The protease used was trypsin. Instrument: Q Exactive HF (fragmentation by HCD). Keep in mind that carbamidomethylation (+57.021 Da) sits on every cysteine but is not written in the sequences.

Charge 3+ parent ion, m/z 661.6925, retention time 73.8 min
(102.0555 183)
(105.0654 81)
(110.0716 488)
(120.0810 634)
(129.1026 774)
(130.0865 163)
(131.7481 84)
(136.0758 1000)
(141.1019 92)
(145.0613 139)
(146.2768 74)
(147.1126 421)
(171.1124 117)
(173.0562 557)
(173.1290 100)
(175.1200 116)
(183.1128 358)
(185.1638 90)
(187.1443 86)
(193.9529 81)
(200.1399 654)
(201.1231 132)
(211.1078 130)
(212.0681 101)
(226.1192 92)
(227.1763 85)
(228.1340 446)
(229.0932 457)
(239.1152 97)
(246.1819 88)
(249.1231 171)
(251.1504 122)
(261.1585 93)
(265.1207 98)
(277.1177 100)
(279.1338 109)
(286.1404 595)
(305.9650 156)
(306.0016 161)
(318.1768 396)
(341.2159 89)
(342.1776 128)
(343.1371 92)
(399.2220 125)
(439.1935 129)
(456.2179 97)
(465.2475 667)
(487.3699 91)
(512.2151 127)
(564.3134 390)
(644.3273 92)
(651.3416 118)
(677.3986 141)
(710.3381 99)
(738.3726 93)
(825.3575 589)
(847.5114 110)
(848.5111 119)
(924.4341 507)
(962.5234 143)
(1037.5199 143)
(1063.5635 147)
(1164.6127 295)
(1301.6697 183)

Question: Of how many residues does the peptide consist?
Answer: The peptide has 18 residues.

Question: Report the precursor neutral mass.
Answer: (m/z − 1.00728) × 3 = 1982.056 Da.

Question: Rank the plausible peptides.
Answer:
- INNNIIHTTN(deam)GIIVFGNK, 98%

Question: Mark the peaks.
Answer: {"110.07": "imm. H", "120.08": "imm. F", "129.10": "y1-H2O", "130.09": "y1-NH3", "145.06": "internal-N(deam)G-CO", "147.11": "y1", "171.11": "internal-GI", "173.06": "internal-N(deam)G", "200.14": "a2", "211.11": "b2-NH3", "227.18": "internal-II", "228.13": "b2", "229.09": "internal-NN", "239.12": "internal-HT", "251.15": "internal-IH", "261.16": "y2", "286.14": "internal-N(deam)GI", "318.18": "y3", "341.22": "internal-NII", "342.18": "b3", "343.14": "internal-NNN", "399.22": "internal-N(deam)GII", "439.19": "b4-NH3", "456.22": "b4", "465.25": "y4", "564.31": "y5", "651.34": "y12++", "677.40": "y6", "847.51": "y8", "848.51": "y8 iso1", "962.52": "y9", "1063.56": "y10", "1164.61": "y11", "1301.67": "y12"}